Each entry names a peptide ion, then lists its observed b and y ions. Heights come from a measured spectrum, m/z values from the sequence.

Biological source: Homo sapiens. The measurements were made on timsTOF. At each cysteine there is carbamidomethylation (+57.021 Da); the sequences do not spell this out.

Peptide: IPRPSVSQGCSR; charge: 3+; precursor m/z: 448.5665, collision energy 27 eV
-----
(262.151 : 32) "y(2)"
(422.182 : 29) "y(3)"
(464.298 : 52) "b(4)"
(479.203 : 50) "y(4)"
(551.330 : 52) "b(5)"
(567.278 : 91) "y(10)^2+"
(585.290 : 34) "b(11)^2+"
(607.262 : 34) "y(5)"
(615.804 : 100) "y(11)^2+"
(650.398 : 52) "b(6)"
(694.294 : 37) "y(6)"
(737.430 : 17) "b(7)"
(977.447 : 23) "y(9)"
-----

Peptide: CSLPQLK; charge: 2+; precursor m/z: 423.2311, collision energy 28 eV
-----
(248.070 : 29) "b(2)"
(260.197 : 18) "y(2)"
(388.255 : 25) "y(3)"
(458.207 : 15) "b(4)"
(485.308 : 100) "y(4)"
(586.265 : 23) "b(5)"
(598.392 : 21) "y(5)"
-----

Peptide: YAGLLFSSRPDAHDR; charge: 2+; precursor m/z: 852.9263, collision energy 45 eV
-----
(292.129 : 37) "b(3)"
(405.213 : 18) "b(4)"
(498.242 : 87) "y(4)"
(710.322 : 100) "y(6)"
(1207.611 : 73) "b(11)"
(1530.734 : 96) "b(14)"
-----